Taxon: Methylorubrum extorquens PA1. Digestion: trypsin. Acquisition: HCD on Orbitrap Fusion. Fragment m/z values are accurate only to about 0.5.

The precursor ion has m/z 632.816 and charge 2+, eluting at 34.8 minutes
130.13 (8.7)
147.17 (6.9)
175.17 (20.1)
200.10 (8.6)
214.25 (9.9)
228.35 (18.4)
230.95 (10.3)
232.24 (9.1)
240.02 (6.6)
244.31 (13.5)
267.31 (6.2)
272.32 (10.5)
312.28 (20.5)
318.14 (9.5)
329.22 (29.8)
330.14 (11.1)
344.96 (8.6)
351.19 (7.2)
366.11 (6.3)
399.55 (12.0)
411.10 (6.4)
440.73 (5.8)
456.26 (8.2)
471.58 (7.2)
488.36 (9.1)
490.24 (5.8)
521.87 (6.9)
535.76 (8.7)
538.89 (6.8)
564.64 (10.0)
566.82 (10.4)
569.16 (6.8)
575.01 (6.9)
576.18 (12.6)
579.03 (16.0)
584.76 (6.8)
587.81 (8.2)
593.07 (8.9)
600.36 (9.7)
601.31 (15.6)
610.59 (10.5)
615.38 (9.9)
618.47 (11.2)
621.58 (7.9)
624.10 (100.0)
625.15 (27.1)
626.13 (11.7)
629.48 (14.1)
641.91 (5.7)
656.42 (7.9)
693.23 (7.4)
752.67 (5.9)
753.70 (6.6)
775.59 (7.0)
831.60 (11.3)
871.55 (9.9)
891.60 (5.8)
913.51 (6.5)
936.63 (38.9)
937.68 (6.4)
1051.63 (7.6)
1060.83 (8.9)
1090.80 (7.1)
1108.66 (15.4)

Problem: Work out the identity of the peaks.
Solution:
- 175.17: y1
- 610.59: y5
- 936.63: y9
- 1051.63: y10
- 1108.66: y11
- 214.25: b2
- 329.22: b3
- 471.58: b5
- 312.28: b3-NH3
- 913.51: b10-NH3
- 624.10: precursor-H2O 2+
- 937.68: y9 M+1

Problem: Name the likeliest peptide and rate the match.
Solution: RGDAAAIAGFC[+57.0215]R (prob. 99%)

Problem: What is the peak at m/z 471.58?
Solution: m/z 471.58 is labelled b5, which refers to the first 5 residues (RGDAA), charge 1+.

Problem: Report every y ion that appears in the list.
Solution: y1, y5, y9, y10 and y11.

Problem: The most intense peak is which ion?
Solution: The peak at m/z 624.10 is the ion precursor-H2O 2+, which here means the whole peptide after loss of water.